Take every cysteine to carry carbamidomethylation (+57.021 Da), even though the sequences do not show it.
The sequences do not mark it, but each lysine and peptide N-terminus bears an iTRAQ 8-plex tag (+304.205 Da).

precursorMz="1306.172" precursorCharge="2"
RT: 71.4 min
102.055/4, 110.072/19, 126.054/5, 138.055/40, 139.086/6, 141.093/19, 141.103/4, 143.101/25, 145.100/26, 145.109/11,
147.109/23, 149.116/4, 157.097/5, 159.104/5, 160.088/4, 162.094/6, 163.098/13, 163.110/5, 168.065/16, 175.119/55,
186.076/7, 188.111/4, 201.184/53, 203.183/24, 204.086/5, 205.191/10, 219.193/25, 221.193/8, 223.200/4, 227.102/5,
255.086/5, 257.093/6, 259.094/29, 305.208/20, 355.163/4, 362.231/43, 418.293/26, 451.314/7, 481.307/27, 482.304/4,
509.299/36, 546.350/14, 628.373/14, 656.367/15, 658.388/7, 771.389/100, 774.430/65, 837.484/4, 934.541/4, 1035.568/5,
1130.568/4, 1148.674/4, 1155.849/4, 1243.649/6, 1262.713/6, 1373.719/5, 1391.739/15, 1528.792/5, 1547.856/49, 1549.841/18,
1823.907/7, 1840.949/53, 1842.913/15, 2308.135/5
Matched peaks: y1 = 175.12, y5 = 658.39, y7 = 934.54, y8 = 1035.57, y9 = 1148.67, y10 = 1262.71, y11 = 1391.74, y12 = 1528.79, y15 = 1840.95, b1 = 362.23, b2 = 509.30, b3 = 656.37, b4 = 771.39, b17 = 2308.14, y11-H2O = 1373.72, y15-NH3 = 1823.91, a2 = 481.31, a3 = 628.37, immonium E = 102.06, immonium H = 110.07, whole tag = 305.21
ID: GFFDPNTHENLTYLQLLER (prob. 0.99)
Chemical formula: C112[13C]7H179N30[15N]O35
Calculated mass: 2610.3385 Da
Backbone bonds with an ion: 13 of 18
Measured neutral mass: 2610.329 Da
Order taken from the database: P5-T7, Y13-L14, Q15-L17

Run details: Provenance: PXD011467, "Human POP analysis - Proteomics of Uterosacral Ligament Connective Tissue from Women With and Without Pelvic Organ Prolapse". The sample was sourced from Homo sapiens. Experimental condition: material: uterosacral ligament connective tissue. Cleavage enzyme: trypsin. The mass spectrometer used for acquisition was Q Exactive.